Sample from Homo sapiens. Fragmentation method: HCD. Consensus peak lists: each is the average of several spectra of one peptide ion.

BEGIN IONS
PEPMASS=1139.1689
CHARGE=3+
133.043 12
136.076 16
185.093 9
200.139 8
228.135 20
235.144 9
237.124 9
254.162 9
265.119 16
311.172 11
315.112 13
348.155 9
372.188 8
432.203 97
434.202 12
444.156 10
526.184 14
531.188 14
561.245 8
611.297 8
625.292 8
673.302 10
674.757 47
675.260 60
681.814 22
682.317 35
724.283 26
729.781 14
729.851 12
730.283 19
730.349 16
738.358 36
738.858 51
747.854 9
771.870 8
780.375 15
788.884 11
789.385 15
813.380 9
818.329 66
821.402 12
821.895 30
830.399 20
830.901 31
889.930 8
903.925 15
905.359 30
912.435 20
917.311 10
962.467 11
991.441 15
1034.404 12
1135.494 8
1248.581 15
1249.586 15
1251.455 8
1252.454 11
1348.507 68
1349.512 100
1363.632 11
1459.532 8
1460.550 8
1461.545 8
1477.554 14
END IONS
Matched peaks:
432.203	y3 +PRC[+57.0215]
561.245	y4 +E
818.329	y6 +PC[+57.0215]
905.359	y7 +S
1034.404	y8 +E
1251.455	y10 +GC[+57.0215]
1348.507	y11 +P
674.757	y11++
526.184	b4
724.283	b6 +PT
991.441	b9 +PGL
1135.494	b11 +SG
1248.581	b12 +I
681.814	b13++ +N
738.358	b14++ +L
788.884	b15++ +T
1459.532	y12-NH3
729.781	y12-H2O++
673.302	b13-NH3++
830.399	b16-H2O++
185.093	internal-SP
200.139	internal-IN-CO
228.135	internal-IN
237.124	internal-TY-CO
254.162	internal-PR
265.119	internal-TY
315.112	internal-PGC[+57.0215]
372.188	internal-SGIN
444.156	internal-PGC[+57.0215]E
531.188	internal-PGC[+57.0215]ES
133.043	imm C(cam)
136.076	imm Y
675.260	y11++ isotope
682.317	b13++ isotope
730.283	y12-H2O++ isotope
738.858	b14++ isotope
789.385	b15++ isotope
830.901	b16-H2O++ isotope
1249.586	b12 isotope
1252.454	y10 isotope
1349.512	y11 isotope
1460.550	y12-NH3 isotope
1461.545	y12-NH3 2nd isotope
Call: NNC[+57.0215]HPTPGLSGINLTTYVQPGC[+57.0215]ESPC[+57.0215]EPRC[+57.0215]
Match confidence: 99%
Elemental formula: C140H219N43O49S4
Matched intensity: 80%
Cleavages seen: 15 of 29
From protein: Keratin-associated protein 3-1 (KRTAP3-1, Q9BYR8)
Protein's organism: Homo sapiens